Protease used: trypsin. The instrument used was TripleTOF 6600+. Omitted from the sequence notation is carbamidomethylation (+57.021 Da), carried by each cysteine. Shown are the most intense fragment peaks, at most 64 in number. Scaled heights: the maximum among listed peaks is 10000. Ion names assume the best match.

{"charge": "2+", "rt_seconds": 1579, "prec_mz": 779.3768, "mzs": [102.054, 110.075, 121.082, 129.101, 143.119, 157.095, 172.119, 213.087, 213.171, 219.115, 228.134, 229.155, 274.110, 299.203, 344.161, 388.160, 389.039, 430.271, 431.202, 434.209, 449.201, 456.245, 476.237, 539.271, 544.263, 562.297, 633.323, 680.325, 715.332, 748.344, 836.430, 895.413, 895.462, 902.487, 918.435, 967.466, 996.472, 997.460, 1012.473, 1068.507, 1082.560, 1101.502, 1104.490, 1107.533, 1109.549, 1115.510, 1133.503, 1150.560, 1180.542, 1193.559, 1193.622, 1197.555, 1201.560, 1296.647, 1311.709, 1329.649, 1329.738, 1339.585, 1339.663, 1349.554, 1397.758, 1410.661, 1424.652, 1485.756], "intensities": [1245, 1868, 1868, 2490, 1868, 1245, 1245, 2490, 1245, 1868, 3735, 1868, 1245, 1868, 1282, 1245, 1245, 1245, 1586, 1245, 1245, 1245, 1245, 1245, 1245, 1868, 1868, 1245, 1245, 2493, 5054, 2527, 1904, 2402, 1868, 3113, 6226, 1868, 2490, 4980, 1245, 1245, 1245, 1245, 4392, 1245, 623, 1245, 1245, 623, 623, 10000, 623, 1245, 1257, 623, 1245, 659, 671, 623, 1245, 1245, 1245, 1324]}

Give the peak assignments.
y6 at 633.32; y7 +D at 748.34; y8 +F at 895.41; y9 +T at 996.47; y10 +I at 1109.55; y12 +TE at 1339.66; y13 +A at 1410.66; b2 +FA at 219.12; b4 +TE at 449.20; b5 +I at 562.30; y1-H2O at 129.10; immonium E at 102.05

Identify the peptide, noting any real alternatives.
FATEITFDLNDGSK, almost certain, 99%